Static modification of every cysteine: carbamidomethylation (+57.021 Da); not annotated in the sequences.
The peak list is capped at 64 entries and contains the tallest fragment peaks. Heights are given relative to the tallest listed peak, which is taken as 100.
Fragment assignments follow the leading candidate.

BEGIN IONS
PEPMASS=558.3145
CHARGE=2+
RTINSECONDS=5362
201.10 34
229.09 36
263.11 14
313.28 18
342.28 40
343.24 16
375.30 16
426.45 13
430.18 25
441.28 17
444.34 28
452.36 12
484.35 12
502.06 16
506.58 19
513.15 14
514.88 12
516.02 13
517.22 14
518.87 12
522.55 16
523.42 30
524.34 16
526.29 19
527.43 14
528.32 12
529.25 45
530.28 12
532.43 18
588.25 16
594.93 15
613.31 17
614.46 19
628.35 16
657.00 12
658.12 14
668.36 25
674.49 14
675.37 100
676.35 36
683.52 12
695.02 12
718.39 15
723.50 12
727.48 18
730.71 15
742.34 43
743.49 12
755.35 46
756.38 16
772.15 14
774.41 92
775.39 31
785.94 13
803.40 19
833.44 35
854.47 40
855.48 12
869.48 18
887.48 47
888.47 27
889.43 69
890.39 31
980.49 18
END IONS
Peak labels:
  313.28 y3 +TGK[Label:13C(6)15N(2)]
  675.37 y6 +QYA
  774.41 y7 +V
  887.48 y8 +L
  444.34 y8^2+
  229.09 b2 +DL
  342.28 b3 +L
  441.28 b4 +V
  803.40 b7 +QYA
  869.48 y8-H2O
  201.10 a2
  676.35 y6 isotope
  775.39 y7 isotope
  888.47 y8 isotope
Candidates:
1) DLLVQYATGK[Label:13C(6)15N(2)]: 55%

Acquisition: The sample was prepared from Homo sapiens. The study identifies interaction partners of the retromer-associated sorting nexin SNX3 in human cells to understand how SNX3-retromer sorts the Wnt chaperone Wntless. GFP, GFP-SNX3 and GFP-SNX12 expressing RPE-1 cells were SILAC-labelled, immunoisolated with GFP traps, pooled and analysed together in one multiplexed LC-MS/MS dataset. Conditions of this sample: strain: RPE-1; material: cell lysate; extract: GFP nanotrap immunoprecipitation; silac channels: GFP (light), GFP-SNX3 (medium), GFP-SNX12 (heavy). The peptides result from digestion with trypsin. Precursors were fragmented using CID; instrument: LTQ Orbitrap Velos. Fragments were measured at unit resolution, so match them within 0.5 m/z.